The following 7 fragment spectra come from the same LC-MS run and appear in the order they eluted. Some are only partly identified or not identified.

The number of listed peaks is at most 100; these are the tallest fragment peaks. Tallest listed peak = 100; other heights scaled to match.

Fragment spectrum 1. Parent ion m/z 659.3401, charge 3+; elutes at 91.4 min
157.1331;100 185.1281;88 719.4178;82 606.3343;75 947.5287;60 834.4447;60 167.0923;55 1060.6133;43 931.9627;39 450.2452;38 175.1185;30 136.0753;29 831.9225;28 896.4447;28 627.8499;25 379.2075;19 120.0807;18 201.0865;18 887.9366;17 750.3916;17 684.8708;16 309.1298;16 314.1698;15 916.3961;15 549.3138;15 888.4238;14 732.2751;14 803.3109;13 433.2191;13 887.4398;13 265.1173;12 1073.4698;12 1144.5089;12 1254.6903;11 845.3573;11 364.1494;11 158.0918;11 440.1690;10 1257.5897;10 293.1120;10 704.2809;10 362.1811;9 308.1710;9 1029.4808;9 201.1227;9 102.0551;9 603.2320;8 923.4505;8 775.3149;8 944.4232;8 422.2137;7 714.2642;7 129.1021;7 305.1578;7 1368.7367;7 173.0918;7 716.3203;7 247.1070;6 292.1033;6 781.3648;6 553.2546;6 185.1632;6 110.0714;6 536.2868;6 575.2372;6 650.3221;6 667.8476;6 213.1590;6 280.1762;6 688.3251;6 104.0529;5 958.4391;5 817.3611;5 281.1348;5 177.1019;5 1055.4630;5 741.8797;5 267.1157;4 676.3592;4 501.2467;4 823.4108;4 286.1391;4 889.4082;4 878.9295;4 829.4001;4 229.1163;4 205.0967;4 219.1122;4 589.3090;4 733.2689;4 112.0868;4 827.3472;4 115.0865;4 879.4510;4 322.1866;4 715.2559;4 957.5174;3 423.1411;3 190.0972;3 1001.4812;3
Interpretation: IAEYMNH(+57.02)LIDIGVAGFR (strong, 90%)
Calculated mass: 1974.9986 Da; Precursor mass error: -0.0 ppm; Observed mass: 1974.998 Da
Peak identities: 102.0551 (immonium E); 104.0529 (immonium M); 110.0714 (immonium H); 112.0868 (immonium R-NH3); 120.0807 (immonium F); 136.0753 (immonium Y); 157.1331 (a2); 158.0918 (y1-NH3); 173.0918 (internal-AE-CO); 175.1185 (y1); 177.1019 (internal-GF-CO); 185.1281 (b2); 201.0865 (internal-AE); 201.1227 (internal-ID-CO); 205.0967 (internal-GF); 229.1163 (internal-ID); 265.1173 (internal-EY-CO); 280.1762 (internal-H(+57.02)L-CO); 281.1348 (internal-NH(+57.02)-CO); 286.1391 (internal-DIG); 293.1120 (internal-EY); 305.1578 (y2-NH3); 308.1710 (internal-H(+57.02)L); 309.1298 (internal-NH(+57.02)); 314.1698 (b3); 322.1866 (y2); 362.1811 (y3-NH3); 364.1494 (internal-AEY); 379.2075 (y3); 422.2137 (internal-NH(+57.02)L); 433.2191 (y4-NH3); 440.1690 (internal-MNH(+57.02)); 450.2452 (y4); 549.3138 (y5); 553.2546 (internal-MNH(+57.02)L); 589.3090 (y6-NH3); 603.2320 (internal-YMNH(+57.02)); 606.3343 (y6); 627.8499 (y11^2); 676.3592 (y12-NH3^2); 684.8708 (y12^2); 719.4178 (y7); 741.8797 (y13-NH3^2); 750.3916 (y13^2); 823.4108 (y14-NH3^2); 831.9225 (y14^2); 834.4447 (y8); 887.4398 (y15-H2O^2); 887.9366 (y15-NH3^2); 896.4447 (y15^2); 916.3961 (b7); 923.4505 (y16-NH3^2); 931.9627 (y16^2); 947.5287 (y9); 1001.4812 (a8); 1029.4808 (b8); 1060.6133 (y10); 1254.6903 (y11); 1257.5897 (b10); 1368.7367 (y12)

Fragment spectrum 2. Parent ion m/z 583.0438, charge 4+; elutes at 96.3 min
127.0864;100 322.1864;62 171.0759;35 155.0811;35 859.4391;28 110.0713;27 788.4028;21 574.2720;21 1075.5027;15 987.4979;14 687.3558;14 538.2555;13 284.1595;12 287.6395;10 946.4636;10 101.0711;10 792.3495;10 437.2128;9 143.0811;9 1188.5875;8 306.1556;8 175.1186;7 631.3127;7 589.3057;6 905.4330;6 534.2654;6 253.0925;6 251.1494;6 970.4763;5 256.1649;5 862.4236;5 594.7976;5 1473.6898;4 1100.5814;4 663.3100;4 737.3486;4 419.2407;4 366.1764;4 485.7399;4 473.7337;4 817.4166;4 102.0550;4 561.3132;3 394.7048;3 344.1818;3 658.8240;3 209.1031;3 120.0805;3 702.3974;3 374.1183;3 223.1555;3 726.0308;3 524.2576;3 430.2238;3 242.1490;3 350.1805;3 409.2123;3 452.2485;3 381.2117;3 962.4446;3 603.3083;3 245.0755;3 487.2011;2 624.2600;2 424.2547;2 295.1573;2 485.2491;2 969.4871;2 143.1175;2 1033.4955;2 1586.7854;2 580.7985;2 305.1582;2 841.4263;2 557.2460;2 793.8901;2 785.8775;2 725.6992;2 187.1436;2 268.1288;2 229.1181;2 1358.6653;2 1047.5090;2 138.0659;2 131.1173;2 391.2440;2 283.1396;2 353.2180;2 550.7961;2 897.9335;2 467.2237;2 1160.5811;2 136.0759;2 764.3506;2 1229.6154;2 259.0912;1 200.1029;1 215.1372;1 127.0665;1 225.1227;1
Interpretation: GPP(+15.99)GLPAHLDEELQATLHDFR (moderate, 70%); alternatively none of these (very weak, 30%)
Observed mass: 2328.146 Da
Peak identities: 101.0711 (immonium Q); 102.0550 (immonium E); 110.0713 (immonium H); 120.0805 (immonium F); 127.0864 (a2); 143.0811 (internal-P(+15.99)G-CO); 155.0811 (b2); 171.0759 (internal-P(+15.99)G); 175.1186 (y1); 187.1436 (internal-TL-CO); 200.1029 (internal-QA); 209.1031 (internal-AH); 215.1372 (internal-TL); 223.1555 (internal-HL-CO); 229.1181 (internal-LD); 242.1490 (internal-LQ); 245.0755 (internal-DE); 251.1494 (internal-HL); 253.0925 (internal-HD); 259.0912 (internal-EE); 268.1288 (b3); 284.1595 (internal-P(+15.99)GL); 287.6395 (y4^2); 305.1582 (y2-NH3); 306.1556 (internal-PAH); 322.1864 (y2); 344.1818 (y5^2); 366.1764 (internal-HLD); 374.1183 (internal-DEE); 381.2117 (internal-PP(+15.99)GL); 394.7048 (y6^2); 419.2407 (internal-LPAH); 430.2238 (y7^2); 437.2128 (y3); 452.2485 (internal-P(+15.99)GLPA); 467.2237 (internal-TLHD); 485.2491 (y8-H2O^2); 485.7399 (y8-NH3^2); 487.2011 (internal-LDEE); 534.2654 (internal-PAHLD); 550.7961 (y9^2); 557.2460 (y4-NH3); 574.2720 (y4); 589.3057 (internal-P(+15.99)GLPAH); 631.3127 (y16^3); 663.3100 (internal-PAHLDE); 687.3558 (y5); 725.6992 (y19^3); 726.0308 (y19^3+i); 737.3486 (y12^2); 788.4028 (y6); 793.8901 (y13^2); 841.4263 (y7-H2O); 859.4391 (y7); 862.4236 (y14^2); 897.9335 (y15^2); 946.4636 (y16^2); 969.4871 (y8-H2O); 970.4763 (y8-NH3); 987.4979 (y8); 1100.5814 (y9); 1229.6154 (y10); 1358.6653 (y11); 1473.6898 (y12); 1586.7854 (y13)

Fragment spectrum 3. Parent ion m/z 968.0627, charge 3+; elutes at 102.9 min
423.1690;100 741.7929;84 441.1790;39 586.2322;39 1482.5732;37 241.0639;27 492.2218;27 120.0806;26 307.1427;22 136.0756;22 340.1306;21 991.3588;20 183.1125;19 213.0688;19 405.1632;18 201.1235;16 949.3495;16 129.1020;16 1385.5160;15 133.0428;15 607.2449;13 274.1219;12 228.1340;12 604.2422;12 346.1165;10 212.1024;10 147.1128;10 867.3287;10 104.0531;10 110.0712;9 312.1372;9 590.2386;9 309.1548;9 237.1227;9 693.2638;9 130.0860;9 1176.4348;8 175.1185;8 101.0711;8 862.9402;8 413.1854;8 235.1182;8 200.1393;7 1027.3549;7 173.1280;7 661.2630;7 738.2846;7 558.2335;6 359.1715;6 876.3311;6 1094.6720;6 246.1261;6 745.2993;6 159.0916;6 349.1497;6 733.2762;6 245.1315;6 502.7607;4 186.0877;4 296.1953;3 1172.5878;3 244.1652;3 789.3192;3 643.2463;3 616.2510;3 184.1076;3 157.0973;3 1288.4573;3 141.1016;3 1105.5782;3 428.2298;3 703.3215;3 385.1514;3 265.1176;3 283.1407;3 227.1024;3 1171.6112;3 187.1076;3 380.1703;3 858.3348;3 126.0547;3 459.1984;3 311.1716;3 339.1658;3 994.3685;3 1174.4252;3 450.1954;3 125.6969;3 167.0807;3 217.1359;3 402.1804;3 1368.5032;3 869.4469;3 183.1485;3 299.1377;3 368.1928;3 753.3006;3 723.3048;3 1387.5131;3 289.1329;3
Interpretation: C(+39.99)PVTYGQC(+57.02)LMLNPPNFC(+57.02)EMDGQC(+57.02)K (moderate, 75%); alternatively none of these (very weak, 25%)
Observed mass: 2901.166 Da
Peak identities: 101.0711 (immonium Q); 104.0531 (immonium M); 120.0806 (immonium F); 129.1020 (y1-H2O); 130.0860 (y1-NH3); 133.0428 (immonium C(cam)); 136.0756 (immonium Y); 147.1128 (y1); 173.1280 (internal-VT-CO); 183.1125 (internal-VT-H2O); 184.1076 (internal-NP-CO); 186.0877 (internal-GQ); 200.1393 (internal-LN-CO); 201.1235 (internal-VT); 212.1024 (internal-NP); 213.0688 (a2); 217.1359 (internal-LM-CO); 228.1340 (internal-LN); 237.1227 (internal-TY-CO); 241.0639 (b2); 245.1315 (internal-LM); 246.1261 (internal-C(+57.02)L-CO); 265.1176 (internal-TY); 274.1219 (internal-C(+57.02)L); 289.1329 (y2-H2O); 307.1427 (y2); 309.1548 (internal-NPP); 312.1372 (a3); 340.1306 (b3); 346.1165 (internal-GQC(+57.02)); 349.1497 (internal-YGQ); 359.1715 (internal-MLN); 402.1804 (internal-QC(+57.02)L); 405.1632 (internal-C(+57.02)LM); 413.1854 (a4); 423.1690 (b4-H2O); 441.1790 (b4); 450.1954 (internal-TYGQ); 459.1984 (internal-GQC(+57.02)L); 492.2218 (y4); 586.2322 (b5-H2O); 604.2422 (b5); 607.2449 (y5); 616.2510 (internal-PPNFC(+57.02)); 643.2463 (b6-H2O); 661.2630 (b6); 693.2638 (y11^2); 733.2762 (y12-NH3^2); 738.2846 (y6); 741.7929 (y12^2); 789.3192 (b7); 867.3287 (y7); 949.3495 (b8); 1027.3549 (y8); 1174.4252 (y9); 1176.4348 (b10-NH3); 1288.4573 (y10); 1368.5032 (y11-NH3); 1385.5160 (y11); 1482.5732 (y12)

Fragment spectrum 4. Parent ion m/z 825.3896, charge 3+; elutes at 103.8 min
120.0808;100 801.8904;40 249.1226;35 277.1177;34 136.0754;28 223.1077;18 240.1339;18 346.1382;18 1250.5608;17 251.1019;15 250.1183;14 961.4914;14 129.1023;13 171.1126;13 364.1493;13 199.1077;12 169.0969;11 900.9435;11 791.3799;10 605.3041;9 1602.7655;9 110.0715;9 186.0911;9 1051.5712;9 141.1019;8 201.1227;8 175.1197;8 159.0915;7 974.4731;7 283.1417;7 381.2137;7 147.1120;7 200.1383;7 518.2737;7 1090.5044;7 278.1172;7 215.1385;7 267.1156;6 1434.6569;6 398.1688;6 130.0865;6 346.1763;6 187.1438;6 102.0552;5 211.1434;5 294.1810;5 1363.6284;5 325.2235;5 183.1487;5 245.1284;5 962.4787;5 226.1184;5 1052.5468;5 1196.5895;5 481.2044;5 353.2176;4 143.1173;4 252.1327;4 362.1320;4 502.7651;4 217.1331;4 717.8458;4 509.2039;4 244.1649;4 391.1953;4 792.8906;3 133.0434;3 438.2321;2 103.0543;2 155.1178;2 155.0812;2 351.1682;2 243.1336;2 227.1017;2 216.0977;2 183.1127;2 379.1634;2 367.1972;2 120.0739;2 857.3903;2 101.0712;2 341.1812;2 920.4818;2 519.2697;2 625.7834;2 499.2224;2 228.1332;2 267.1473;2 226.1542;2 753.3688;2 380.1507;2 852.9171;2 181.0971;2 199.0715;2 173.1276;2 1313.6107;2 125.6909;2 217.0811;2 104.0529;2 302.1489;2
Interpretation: FESYFPTPAALC(+57.02)EGLWSHSFK (very strong, 99%)
Calculated mass: 2473.1413 Da; Precursor mass error: +2.3 ppm; Source protein: Folate receptor gamma (FOLR3, P41439); Observed mass: 2473.147 Da; Termini: one end was not made by the enzyme
Peak identities: 102.0552 (immonium E); 110.0715 (immonium H); 120.0808 (immonium F); 129.1023 (y1-H2O); 130.0865 (y1-NH3); 133.0434 (immonium C(cam)); 136.0754 (immonium Y); 141.1019 (internal-PA-CO); 143.1173 (internal-GL-CO); 147.1120 (y1); 159.0915 (immonium W); 169.0969 (internal-PA); 171.1126 (internal-GL); 181.0971 (internal-PT-H2O); 199.0715 (internal-ES-H2O); 199.1077 (internal-PT); 217.0811 (internal-ES); 217.1331 (internal-FP-CO); 223.1077 (internal-SY-CO); 240.1339 (internal-PAA); 245.1284 (internal-FP); 249.1226 (a2); 251.1019 (internal-SY); 277.1177 (b2); 294.1810 (y2); 341.1812 (internal-TPAA); 346.1382 (b3-H2O); 346.1763 (internal-FPT); 353.2176 (internal-PAAL); 364.1493 (b3); 367.1972 (internal-PTPA); 381.2137 (y3); 398.1688 (internal-SYF); 438.2321 (internal-PTPAA); 509.2039 (b4-H2O); 518.2737 (y4); 605.3041 (y5); 625.7834 (y10^2); 717.8458 (y12^2); 753.3688 (y13^2); 791.3799 (y6); 792.8906 (y14-H2O^2); 801.8904 (y14^2); 900.9435 (y16^2); 961.4914 (y8); 974.4731 (y17^2); 1090.5044 (y19-H2O^2); 1250.5608 (y10); 1363.6284 (y11); 1602.7655 (y14)

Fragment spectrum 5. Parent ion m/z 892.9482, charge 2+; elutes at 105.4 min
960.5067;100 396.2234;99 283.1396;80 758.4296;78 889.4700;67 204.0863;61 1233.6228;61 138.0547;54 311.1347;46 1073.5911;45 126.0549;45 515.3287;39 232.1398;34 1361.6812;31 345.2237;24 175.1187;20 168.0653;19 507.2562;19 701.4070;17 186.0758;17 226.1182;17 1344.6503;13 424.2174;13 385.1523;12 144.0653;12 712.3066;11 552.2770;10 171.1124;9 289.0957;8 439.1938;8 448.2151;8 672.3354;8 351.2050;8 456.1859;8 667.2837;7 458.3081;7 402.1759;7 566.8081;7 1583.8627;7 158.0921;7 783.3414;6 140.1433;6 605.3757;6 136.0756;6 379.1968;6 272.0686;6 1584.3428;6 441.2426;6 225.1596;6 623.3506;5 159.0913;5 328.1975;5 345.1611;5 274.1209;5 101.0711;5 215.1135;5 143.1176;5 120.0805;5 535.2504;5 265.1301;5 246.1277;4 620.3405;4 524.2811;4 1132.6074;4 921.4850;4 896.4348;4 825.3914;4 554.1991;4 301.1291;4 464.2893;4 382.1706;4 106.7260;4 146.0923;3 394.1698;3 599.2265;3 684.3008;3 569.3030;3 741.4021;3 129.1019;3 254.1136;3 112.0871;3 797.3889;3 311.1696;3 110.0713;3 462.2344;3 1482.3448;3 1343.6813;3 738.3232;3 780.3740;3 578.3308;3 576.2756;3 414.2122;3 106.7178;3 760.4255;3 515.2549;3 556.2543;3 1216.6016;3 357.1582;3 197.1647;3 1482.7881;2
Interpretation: LGN(-17.03)GVQC(+57.02)LAMGWGLLGR (moderate, 75%); alternatively none of these (very weak, 25%)
Observed mass: 1783.882 Da
Peak identities: 101.0711 (immonium Q); 112.0871 (immonium R-NH3); 143.1176 (a2); 158.0921 (y1-NH3); 159.0913 (immonium W); 171.1124 (b2); 175.1187 (y1); 215.1135 (y2-NH3); 232.1398 (y2); 246.1277 (internal-C(+57.02)L-CO); 254.1136 (internal-N(-17.03)GV); 274.1209 (internal-C(+57.02)L); 289.0957 (internal-QC(+57.02)); 301.1291 (internal-GWG); 311.1347 (internal-GN(-17.03)GV); 328.1975 (y3-NH3); 345.1611 (internal-C(+57.02)LA); 345.2237 (y3); 382.1706 (internal-N(-17.03)GVQ); 396.2234 (a5); 414.2122 (internal-GWGL); 424.2174 (b5); 458.3081 (y4); 515.3287 (y5); 524.2811 (a6); 535.2504 (b6-NH3); 552.2770 (b6); 701.4070 (y6); 712.3066 (b7); 741.4021 (y7-NH3); 758.4296 (y7); 825.3914 (b8); 889.4700 (y8); 896.4348 (b9); 960.5067 (y9); 1073.5911 (y10); 1216.6016 (y11-NH3); 1233.6228 (y11); 1344.6503 (y12-NH3); 1361.6812 (y12)

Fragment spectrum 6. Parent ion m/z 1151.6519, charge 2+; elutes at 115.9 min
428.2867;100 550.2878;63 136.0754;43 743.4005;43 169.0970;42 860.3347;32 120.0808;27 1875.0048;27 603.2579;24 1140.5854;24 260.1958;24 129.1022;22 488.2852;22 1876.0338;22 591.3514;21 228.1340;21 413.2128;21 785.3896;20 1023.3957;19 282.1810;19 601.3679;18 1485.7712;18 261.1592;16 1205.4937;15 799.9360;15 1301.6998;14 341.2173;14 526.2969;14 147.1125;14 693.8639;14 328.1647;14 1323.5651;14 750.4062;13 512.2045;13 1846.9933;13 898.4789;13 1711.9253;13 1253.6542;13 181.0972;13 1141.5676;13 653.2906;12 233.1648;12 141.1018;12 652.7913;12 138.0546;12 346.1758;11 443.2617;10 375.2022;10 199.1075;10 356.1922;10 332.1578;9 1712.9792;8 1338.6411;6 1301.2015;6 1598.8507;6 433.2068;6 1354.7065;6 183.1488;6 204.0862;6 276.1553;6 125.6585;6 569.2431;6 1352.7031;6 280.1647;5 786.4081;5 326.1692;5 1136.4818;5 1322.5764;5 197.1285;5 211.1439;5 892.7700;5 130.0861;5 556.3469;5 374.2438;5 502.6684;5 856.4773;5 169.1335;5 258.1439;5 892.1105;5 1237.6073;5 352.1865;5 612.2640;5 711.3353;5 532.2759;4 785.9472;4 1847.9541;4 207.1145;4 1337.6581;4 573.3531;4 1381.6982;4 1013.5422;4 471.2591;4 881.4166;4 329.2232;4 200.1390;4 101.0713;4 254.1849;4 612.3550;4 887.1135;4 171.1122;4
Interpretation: VKPYLPQIC(+57.02)GTVLWRLNNK with an M+3 precursor (weak, 45%); alternatively VPISLSIDRLEFDLLYPAIK (very weak, 30%); alternatively none of these (very weak, 25%)
Observed mass: 2301.289 Da (M+3 peak)
Peak identities under the best match: 101.0713 (immonium Q); 129.1022 (y1-H2O); 130.0861 (y1-NH3); 136.0754 (immonium Y); 147.1125 (y1); 211.1439 (b2-NH3); 261.1592 (y2); 375.2022 (y3); 471.2591 (b4-NH3); 488.2852 (b4); 601.3679 (b5)

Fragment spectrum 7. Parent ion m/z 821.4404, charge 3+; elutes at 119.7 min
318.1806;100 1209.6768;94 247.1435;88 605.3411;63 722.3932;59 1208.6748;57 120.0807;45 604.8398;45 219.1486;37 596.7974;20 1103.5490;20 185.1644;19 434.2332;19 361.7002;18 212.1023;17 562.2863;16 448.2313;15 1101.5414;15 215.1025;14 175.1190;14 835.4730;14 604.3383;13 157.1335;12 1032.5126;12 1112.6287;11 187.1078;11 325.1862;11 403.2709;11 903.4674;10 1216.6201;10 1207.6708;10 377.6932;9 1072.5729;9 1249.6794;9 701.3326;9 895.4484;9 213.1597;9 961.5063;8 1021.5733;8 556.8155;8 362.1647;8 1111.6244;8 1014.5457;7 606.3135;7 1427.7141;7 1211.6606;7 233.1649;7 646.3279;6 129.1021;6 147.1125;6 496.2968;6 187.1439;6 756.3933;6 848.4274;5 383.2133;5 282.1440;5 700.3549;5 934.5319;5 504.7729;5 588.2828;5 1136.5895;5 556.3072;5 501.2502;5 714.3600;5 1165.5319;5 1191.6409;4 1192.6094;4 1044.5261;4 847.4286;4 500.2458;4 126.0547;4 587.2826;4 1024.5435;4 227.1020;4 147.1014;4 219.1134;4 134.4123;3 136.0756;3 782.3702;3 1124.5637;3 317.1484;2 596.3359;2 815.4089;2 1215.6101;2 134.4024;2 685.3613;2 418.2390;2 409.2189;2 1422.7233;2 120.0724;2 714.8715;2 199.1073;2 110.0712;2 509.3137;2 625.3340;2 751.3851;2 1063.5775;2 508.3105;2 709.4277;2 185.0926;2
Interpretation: unassigned
Observed mass: 2461.299 Da

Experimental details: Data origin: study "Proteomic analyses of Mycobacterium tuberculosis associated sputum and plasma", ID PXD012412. Species in the dataset: Mycobacterium tuberculosis and Homo sapiens. Proteins digested by filter-aided sample preparation (FASP) with trypsin; shotgun LC-MS/MS on an Ultimate 3000 nano-LC coupled to a Q Exactive mass spectrometer, data-dependent acquisition. Sample details: extract: FASP tryptic digest. The proteins were cleaved with trypsin. MS instrument: Q Exactive | fragmentation: HCD.